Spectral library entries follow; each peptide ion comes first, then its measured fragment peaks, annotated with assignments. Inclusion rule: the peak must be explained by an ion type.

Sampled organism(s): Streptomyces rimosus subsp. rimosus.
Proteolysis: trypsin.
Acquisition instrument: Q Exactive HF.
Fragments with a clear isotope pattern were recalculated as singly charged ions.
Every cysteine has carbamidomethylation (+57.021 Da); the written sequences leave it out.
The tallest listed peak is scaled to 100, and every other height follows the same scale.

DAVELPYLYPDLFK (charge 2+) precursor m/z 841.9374
1155.613 = 100 = y9
619.347 = 84 = y5
286.141 = 59 = b3
187.072 = 43 = b2
415.184 = 42 = b4
782.411 = 30 = y6
229.119 = 27 = internal VE
374.209 = 25 = internal LPY
895.497 = 18 = y7
261.124 = 18 = internal PY
326.172 = 13 = internal PDL
233.129 = 11 = internal PY-CO
1058.558 = 11 = y8
159.077 = 10 = a2
537.272 = 10 = internal PYLY
1268.697 = 10 = y10
258.146 = 9 = a3
407.266 = 9 = y3
294.182 = 8 = y2
473.242 = 7 = internal PDLF
300.156 = 6 = internal AVE
749.356 = 6 = internal PYLYPD
1397.739 = 6 = y11
387.189 = 6 = a4
213.087 = 5 = internal PD
342.203 = 5 = internal VEL
489.237 = 5 = internal LYPD
171.113 = 4 = internal AV
147.113 = 4 = y1
601.336 = 4 = y5-H2O
500.275 = 3 = a5
136.076 = 3 = imm. Y
268.130 = 3 = b3-H2O
129.103 = 3 = y1-H2O
215.140 = 3 = internal EL-CO
201.124 = 3 = internal VE-CO
397.171 = 3 = b4-H2O
376.151 = 3 = internal YPD
528.268 = 3 = b5
243.135 = 3 = internal EL
522.295 = 3 = y4
120.081 = 3 = imm. F
225.124 = 2 = internal EL-H2O
143.118 = 2 = internal AV-CO
Estimated confidence: confident, 99%

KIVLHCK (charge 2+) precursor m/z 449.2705
84.082 = 100 = imm. K-NH3
129.103 = 93 = y1-H2O
110.072 = 56 = imm. H
656.357 = 25 = y5
72.082 = 21 = imm. V
86.097 = 21 = imm. L/I
444.203 = 18 = y3
307.144 = 17 = y2
147.113 = 14 = y1
769.445 = 13 = y6
130.087 = 13 = y1-NH3
557.289 = 12 = y4
101.108 = 11 = a1
350.219 = 7 = internal VLH
242.187 = 4 = b2
214.192 = 4 = a2
225.160 = 4 = b2-NH3
133.044 = 3 = imm. C(cam)
Estimated confidence: confident, 99%